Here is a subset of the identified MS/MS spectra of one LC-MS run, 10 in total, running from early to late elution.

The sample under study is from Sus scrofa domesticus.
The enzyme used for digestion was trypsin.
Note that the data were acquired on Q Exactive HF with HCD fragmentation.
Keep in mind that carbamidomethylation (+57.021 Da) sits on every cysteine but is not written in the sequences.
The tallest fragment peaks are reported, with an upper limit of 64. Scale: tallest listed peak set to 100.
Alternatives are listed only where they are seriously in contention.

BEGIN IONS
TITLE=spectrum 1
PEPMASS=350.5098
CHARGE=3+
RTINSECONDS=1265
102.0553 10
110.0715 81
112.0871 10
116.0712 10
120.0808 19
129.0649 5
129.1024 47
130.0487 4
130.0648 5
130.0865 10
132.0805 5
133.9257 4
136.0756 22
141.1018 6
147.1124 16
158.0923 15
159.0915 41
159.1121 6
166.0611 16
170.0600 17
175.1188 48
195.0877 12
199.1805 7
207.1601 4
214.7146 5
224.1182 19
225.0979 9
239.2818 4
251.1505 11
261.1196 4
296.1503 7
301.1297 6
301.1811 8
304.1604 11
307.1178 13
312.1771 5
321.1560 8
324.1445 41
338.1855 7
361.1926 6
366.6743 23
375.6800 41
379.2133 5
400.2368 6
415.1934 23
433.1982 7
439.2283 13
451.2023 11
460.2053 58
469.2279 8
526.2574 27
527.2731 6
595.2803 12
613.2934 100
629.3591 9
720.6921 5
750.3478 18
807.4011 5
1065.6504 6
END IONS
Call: IWHSSTYR
Certainty: 99%
Also possible: n/a
Precursor error: -1.4 ppm; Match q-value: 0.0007
Assignments: 175.1188 (y1 +R) | 338.1855 (y2 +Y) | 439.2283 (y3 +T) | 526.2574 (y4 +S) | 613.2934 (y5 +S) | 750.3478 (y6 +H) | 375.6800 (y6^2) | 158.0923 (y1-17) | 321.1560 (y2-17) | 595.2803 (y5-18) | 366.6743 (y6-18^2) | 460.2053 (y7-17^2) | 225.0979 (int HS) | 296.1503 (int WH-28) | 324.1445 (int WH) | 110.0715 (H immonium) | 112.0871 (R-17 immonium) | 136.0756 (Y immonium) | 159.0915 (W immonium)

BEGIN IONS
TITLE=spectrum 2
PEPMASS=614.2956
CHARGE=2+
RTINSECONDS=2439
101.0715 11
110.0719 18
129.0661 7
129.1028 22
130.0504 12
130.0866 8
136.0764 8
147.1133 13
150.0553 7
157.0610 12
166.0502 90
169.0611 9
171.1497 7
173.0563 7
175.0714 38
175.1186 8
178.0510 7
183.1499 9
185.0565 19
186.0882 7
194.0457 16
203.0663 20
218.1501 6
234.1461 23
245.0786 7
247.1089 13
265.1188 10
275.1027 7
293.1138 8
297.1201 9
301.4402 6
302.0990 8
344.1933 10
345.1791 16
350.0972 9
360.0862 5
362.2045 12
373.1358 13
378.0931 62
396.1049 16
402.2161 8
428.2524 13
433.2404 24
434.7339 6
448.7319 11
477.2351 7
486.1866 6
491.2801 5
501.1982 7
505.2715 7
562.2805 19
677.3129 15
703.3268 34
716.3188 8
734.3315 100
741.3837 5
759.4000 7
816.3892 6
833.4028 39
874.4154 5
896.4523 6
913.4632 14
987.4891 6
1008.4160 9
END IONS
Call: EGQPIPESGDAK
Certainty: 90%
Also possible: n/a
Precursor error: -1.0 ppm; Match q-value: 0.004
Assignments: 147.1133 (y1 +K) | 218.1501 (y2 +A) | 477.2351 (y5 +SGD) | 703.3268 (y7 +PE) | 913.4632 (y9 +PI) | 129.1028 (y1-18) | 130.0866 (y1-17) | 169.0611 (b2-18) | 297.1201 (b3-18) | 734.3315 (b7-17) | 486.1866 (int PESGD) | 101.0715 (Q immonium)

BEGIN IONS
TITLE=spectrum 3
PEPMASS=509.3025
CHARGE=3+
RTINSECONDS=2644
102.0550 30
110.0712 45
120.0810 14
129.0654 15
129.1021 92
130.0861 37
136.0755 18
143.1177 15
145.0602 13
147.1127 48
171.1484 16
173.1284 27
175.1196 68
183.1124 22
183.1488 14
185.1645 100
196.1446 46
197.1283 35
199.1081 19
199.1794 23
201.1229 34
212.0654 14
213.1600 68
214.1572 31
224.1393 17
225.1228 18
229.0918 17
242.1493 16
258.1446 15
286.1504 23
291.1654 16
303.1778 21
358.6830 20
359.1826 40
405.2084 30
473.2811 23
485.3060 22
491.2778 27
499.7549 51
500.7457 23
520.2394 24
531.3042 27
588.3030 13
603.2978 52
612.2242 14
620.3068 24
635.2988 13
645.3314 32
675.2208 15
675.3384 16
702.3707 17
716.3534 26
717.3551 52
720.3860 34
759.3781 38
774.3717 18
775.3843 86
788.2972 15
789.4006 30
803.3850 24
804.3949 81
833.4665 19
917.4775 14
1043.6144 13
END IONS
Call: KPEKPLITQSLGSK
Certainty: 90%
Also possible: n/a
Precursor error: -1.2 ppm; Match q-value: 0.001
Assignments: 147.1127 (y1 +K) | 291.1654 (y3 +GS) | 491.2778 (y5 +SL) | 720.3860 (y7 +TQ) | 833.4665 (y8 +I) | 1043.6144 (y10 +PL) | 242.1493 (b4^2) | 129.1021 (y1-18) | 130.0861 (y1-17) | 702.3707 (y7-18) | 102.0550 (E immonium)

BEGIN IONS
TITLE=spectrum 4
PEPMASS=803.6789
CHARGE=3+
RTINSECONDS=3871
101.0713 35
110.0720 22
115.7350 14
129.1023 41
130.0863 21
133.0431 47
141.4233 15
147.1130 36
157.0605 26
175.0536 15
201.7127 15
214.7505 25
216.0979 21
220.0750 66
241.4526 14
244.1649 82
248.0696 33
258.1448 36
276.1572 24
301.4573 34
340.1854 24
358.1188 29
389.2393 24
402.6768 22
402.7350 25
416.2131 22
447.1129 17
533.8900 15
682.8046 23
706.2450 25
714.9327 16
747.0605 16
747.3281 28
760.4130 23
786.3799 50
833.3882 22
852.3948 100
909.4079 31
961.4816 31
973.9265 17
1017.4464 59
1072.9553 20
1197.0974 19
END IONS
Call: CSQSENPLECQDKGEEELEK
Certainty: 99%
Also possible: n/a
Precursor error: +1.7 ppm; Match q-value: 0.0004
Assignments: 147.1130 (y1 +K) | 276.1572 (y2 +E) | 389.2393 (y3 +L) | 833.3882 (y7) | 961.4816 (y8 +K) | 682.8046 (y11^2 +CQD) | 747.3281 (y12^2 +E) | 852.3948 (y14^2 +PL) | 909.4079 (y15^2 +N) | 973.9265 (y16^2 +E) | 1017.4464 (y17^2 +S) | 248.0696 (b2 +CS) | 706.2450 (b6) | 129.1023 (y1-18) | 130.0863 (y1-17) | 258.1448 (y2-18) | 1072.9553 (y18-17^2) | 358.1188 (b3-18) | 133.0431 (a1) | 220.0750 (a2) | 216.0979 (int SQ) | 340.1854 (int PLE) | 101.0713 (Q immonium)

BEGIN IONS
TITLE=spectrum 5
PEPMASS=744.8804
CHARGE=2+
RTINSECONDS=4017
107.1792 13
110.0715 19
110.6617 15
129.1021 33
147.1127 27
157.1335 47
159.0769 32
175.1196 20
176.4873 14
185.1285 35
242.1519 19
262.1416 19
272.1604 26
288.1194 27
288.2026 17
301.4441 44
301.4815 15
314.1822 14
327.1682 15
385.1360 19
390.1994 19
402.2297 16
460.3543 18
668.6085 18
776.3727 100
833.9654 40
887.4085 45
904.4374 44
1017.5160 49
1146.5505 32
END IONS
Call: LASAELQGSELQDK
Certainty: 99%
Also possible: n/a
Precursor error: -0.3 ppm; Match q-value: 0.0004
Assignments: 147.1127 (y1 +K) | 262.1416 (y2 +D) | 390.1994 (y3 +Q) | 776.3727 (y7) | 904.4374 (y8 +Q) | 1017.5160 (y9 +L) | 1146.5505 (y10 +E) | 185.1285 (b2 +LA) | 272.1604 (b3 +S) | 129.1021 (y1-18) | 887.4085 (y8-17) | 157.1335 (a2) | 159.0769 (int AS) | 242.1519 (int LQ) | 288.1194 (int SAE)

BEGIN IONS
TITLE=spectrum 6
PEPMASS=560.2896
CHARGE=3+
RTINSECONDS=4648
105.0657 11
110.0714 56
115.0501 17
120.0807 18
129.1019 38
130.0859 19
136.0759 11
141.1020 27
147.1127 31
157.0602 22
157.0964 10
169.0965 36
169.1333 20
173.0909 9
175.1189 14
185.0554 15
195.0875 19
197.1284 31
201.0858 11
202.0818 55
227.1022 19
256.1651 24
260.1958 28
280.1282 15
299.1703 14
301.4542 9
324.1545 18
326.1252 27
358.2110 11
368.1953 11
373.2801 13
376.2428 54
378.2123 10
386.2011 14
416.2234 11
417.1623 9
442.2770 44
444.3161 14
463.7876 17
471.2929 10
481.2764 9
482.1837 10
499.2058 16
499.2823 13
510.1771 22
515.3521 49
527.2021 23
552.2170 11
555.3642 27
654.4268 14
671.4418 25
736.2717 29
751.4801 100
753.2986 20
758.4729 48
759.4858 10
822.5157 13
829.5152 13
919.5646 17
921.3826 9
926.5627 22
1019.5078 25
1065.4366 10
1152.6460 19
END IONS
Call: SNMGHPEPASGVAALIK
Certainty: 99%
Also possible: n/a
Precursor error: -2.3 ppm; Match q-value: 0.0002
Assignments: 147.1127 (y1 +K) | 260.1958 (y2 +I) | 373.2801 (y3 +L) | 444.3161 (y4 +A) | 515.3521 (y5 +A) | 671.4418 (y7 +GV) | 758.4729 (y8 +S) | 829.5152 (y9 +A) | 926.5627 (y10 +P) | 463.7876 (y10^2) | 1152.6460 (y12 +PE) | 202.0818 (b2 +SN) | 527.2021 (b5 +MGH) | 753.2986 (b7 +PE) | 921.3826 (b9 +PA) | 1065.4366 (b11 +SG) | 129.1019 (y1-18) | 130.0859 (y1-17) | 185.0554 (b2-17) | 510.1771 (b5-17) | 736.2717 (b7-17) | 417.1623 (b8-17^2) | 499.2058 (a5) | 141.1020 (int PA-28) | 157.0964 (int GV) | 169.0965 (int PA) | 195.0875 (int GH) | 227.1022 (int PE) | 256.1651 (int AAL) | 299.1703 (int GVAA) | 324.1545 (int PEP) | 326.1252 (int MGH) | 110.0714 (H immonium)

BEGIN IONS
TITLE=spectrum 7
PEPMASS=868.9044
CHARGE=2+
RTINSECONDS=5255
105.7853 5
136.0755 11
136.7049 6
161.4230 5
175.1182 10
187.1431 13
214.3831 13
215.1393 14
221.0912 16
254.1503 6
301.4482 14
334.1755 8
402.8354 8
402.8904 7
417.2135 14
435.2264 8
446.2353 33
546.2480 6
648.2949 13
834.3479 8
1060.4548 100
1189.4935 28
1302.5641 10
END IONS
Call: YGLTLEPEADSDSPSR
Certainty: 99%
Also possible: n/a
Precursor error: +2.4 ppm; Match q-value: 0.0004
Assignments: 175.1182 (y1 +R) | 446.2353 (y4 +SPS) | 648.2949 (y6 +SD) | 834.3479 (y8 +AD) | 1060.4548 (y10 +PE) | 1189.4935 (y11 +E) | 1302.5641 (y12 +L) | 221.0912 (b2 +YG) | 334.1755 (b3 +L) | 435.2264 (b4 +T) | 417.2135 (b4-18) | 187.1431 (int LT-28) | 215.1393 (int LT) | 136.0755 (Y immonium)

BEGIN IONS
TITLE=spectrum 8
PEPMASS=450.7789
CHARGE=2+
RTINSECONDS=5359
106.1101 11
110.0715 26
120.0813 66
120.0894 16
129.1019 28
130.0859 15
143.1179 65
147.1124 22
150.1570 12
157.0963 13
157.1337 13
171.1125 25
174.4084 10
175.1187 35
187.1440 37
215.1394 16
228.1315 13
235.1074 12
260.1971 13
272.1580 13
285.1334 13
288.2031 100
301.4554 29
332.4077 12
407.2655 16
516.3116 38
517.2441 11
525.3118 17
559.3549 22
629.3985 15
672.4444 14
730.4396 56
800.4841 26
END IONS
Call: AVTIIDLR
Certainty: 99%
Also possible: n/a
Precursor error: -0.9 ppm; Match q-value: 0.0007
Assignments: 175.1187 (y1 +R) | 288.2031 (y2 +L) | 516.3116 (y4 +ID) | 629.3985 (y5 +I) | 730.4396 (y6 +T) | 171.1125 (b2 +AV) | 272.1580 (b3 +T) | 143.1179 (a2) | 187.1440 (int TI-28) | 215.1394 (int TI)

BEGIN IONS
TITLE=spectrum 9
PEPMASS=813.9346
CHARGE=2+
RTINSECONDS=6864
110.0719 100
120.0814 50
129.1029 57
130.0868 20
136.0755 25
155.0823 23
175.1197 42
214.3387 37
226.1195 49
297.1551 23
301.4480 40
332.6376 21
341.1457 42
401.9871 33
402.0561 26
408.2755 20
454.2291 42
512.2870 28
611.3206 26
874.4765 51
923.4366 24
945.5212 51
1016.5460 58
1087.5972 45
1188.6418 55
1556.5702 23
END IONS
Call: AAPGAATAAAGPVADLFR
Certainty: 90%
Also possible: n/a
Precursor error: +1.3 ppm; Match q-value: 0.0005
Assignments: 175.1197 (y1 +R) | 874.4765 (y8) | 945.5212 (y9 +A) | 1016.5460 (y10 +A) | 1087.5972 (y11 +A) | 1188.6418 (y12 +T) | 297.1551 (b4) | 611.3206 (b8) | 226.1195 (int APG) | 120.0814 (F immonium)

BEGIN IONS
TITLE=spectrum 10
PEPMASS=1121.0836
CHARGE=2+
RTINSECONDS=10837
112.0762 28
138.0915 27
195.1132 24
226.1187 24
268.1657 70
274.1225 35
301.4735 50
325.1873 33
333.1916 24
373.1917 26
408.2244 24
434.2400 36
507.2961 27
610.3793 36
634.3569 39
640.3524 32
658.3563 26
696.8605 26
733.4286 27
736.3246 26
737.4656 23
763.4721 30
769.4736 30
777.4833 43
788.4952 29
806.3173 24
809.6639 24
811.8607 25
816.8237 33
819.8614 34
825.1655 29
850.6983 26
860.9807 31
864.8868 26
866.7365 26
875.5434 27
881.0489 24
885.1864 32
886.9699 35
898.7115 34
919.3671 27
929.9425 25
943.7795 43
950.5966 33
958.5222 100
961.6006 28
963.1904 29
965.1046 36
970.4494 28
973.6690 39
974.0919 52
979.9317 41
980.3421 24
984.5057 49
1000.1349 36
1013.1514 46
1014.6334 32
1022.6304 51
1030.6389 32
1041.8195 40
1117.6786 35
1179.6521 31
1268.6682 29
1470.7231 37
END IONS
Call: ATLVCLISDFYPGAVTVTWK
Certainty: 90%
Also possible: n/a
Precursor error: -1.1 ppm; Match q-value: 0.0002
Assignments: 333.1916 (y2 +WK) | 434.2400 (y3 +T) | 634.3569 (y5 +TV) | 733.4286 (y6 +V) | 1268.6682 (y11) | 1470.7231 (y13 +SD) | 658.3563 (b6) | 268.1657 (b3-18) | 640.3524 (b6-18)